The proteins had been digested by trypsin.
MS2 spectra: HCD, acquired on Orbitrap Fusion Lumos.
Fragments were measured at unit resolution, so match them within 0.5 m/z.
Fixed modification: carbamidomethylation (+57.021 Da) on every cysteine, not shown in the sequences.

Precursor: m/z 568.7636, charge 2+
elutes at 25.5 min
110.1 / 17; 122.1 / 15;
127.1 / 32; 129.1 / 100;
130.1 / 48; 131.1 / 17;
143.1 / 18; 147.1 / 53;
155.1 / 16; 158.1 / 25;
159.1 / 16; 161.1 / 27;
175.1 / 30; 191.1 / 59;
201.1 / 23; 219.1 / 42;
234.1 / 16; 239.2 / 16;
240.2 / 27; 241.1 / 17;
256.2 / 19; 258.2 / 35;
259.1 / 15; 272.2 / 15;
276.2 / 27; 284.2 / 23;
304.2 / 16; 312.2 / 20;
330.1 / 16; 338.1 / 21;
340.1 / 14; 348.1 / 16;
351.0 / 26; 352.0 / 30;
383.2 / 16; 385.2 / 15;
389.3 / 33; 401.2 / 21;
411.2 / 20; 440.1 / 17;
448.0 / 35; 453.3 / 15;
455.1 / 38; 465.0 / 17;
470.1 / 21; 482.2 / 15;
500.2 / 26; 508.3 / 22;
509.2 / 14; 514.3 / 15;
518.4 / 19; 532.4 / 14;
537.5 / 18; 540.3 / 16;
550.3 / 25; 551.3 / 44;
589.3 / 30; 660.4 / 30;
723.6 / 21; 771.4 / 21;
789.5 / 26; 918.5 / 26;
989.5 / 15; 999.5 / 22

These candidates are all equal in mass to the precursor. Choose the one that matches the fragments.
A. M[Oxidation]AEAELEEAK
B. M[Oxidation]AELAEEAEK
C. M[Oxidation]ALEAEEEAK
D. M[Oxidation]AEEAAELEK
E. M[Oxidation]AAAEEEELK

D, peptide M[Oxidation]AEEAAELEK.

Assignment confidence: very high, 99%
Identified fragments: 147.1 -> y1 | 276.2 -> y2 | 389.3 -> y3 | 518.4 -> y4 | 589.3 -> y5 | 660.4 -> y6 | 789.5 -> y7 | 918.5 -> y8 | 989.5 -> y9 | 219.1 -> b2 | 348.1 -> b3 | 129.1 -> y1-H2O | 258.2 -> y2-H2O | 771.4 -> y7-H2O | 201.1 -> b2-H2O | 330.1 -> b3-H2O | 191.1 -> a2